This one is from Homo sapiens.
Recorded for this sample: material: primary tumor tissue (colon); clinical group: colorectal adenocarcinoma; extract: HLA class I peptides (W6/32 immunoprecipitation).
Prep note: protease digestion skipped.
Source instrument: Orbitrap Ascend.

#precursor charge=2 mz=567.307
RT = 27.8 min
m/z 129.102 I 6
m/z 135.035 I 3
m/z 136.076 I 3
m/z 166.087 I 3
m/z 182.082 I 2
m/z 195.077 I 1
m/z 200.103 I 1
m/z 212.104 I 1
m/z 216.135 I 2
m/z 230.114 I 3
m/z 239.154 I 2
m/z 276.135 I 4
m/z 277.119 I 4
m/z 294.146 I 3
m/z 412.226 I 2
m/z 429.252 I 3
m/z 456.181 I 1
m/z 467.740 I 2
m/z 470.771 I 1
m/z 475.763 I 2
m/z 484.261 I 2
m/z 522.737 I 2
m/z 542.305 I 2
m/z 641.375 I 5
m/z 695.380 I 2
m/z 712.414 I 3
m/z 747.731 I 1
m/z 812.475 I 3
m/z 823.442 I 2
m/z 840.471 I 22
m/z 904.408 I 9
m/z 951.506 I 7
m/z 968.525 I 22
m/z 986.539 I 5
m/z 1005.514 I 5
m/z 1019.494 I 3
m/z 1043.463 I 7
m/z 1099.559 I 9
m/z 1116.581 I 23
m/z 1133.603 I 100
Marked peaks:
  166.087 y(1)
  239.154 b(2)-H2O
  276.135 y(2)-H2O
  277.119 y(2)-NH3
  294.146 y(2)
  412.226 b(7)-NH3^2
  475.763 b(8)-H2O^2
  542.305 b(4)
  641.375 b(5)
  695.380 b(6)-NH3
  712.414 b(6)
  812.475 a(7)
  823.442 b(7)-NH3
  840.471 b(7)
  951.506 b(8)-NH3
  968.525 b(8)
  1005.514 y(8)
  1133.603 precursor
Peptide candidates: {"KQREVAQQF": 0.99}
Modified residues: none
Chemical formula: C49H80N16O15
Calculated mass: 1132.5989 Da
Explained intensity: 68%
Bond coverage: 6 of 8
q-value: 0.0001
Source protein: Hepatocyte nuclear factor 1-alpha (HNF1A, P20823)
Observed mass: 1132.599 Da
Order not shown by the fragments: Q2-E4